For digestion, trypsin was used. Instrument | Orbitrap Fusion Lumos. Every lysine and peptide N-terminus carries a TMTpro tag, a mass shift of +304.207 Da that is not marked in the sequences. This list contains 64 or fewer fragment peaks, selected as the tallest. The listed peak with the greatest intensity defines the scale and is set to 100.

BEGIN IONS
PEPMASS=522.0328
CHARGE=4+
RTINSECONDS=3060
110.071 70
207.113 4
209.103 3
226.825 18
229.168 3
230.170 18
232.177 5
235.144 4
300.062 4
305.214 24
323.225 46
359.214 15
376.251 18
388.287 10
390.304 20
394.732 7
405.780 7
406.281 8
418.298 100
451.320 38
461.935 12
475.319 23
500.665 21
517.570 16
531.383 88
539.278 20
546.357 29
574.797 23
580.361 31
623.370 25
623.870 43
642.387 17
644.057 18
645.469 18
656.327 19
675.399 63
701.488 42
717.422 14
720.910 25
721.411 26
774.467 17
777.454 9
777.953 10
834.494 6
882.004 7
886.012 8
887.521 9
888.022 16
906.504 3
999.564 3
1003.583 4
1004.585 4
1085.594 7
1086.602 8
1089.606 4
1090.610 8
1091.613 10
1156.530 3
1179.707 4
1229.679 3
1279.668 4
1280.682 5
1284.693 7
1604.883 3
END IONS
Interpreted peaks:
451.32	y1 +K
580.36	y2 +E
717.42	y3 +H
359.21	y3^2
394.73	y4^2 +A
539.28	y7^2 +SSD
574.80	y8^2 +A
656.33	y9^2 +Y
376.25	b1 +A
475.32	b2 +V
546.36	b3 +A
675.40	b4 +E
774.47	b5 +V
110.07	Imm-H
305.21	intact tag
Leading candidate: AVAEVYASSDAHEK
Estimated probability: 99%
Mods: only the fixed ones | Elemental formula: C79[13C]14H147N19[15N]4O30 | Monoisotopic mass: 2084.1035 Da | Neutral mass: 2084.102 Da